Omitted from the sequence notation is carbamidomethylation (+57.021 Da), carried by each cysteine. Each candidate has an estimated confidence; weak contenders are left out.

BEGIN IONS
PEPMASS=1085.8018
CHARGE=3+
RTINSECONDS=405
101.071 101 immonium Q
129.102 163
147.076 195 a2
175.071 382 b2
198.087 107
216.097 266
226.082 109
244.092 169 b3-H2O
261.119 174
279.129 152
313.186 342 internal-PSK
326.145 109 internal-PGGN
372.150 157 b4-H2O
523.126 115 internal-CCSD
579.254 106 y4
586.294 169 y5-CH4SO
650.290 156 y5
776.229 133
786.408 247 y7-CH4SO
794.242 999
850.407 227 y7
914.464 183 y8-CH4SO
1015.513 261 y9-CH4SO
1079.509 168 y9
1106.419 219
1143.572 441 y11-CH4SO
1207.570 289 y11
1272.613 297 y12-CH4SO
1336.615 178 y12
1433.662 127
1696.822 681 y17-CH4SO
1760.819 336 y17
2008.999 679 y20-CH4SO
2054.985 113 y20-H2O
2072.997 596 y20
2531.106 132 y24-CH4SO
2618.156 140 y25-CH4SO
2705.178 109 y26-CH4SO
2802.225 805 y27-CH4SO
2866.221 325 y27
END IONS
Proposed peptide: SSSQPSSCCSDPSKPGGNVEGATQSLAEQM[Oxidation]R
ID confidence: 90%
Mods: oxidation on M30
Molecular formula: C126H207N41O54S3
Monoisotopic mass: 3254.3874 Da
Precursor mass error: -1.2 ppm
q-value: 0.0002
Neutral mass: 3254.384 Da
Stretches of unproven order: S3-Q4, P5-D11, P12-K14, P15-V19, G21-A22, T23-Q24, S25-L26, E28-R31

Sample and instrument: Experimental condition: material: cells. Protein cleavage by trypsin. Instrument used: Orbitrap Fusion Lumos.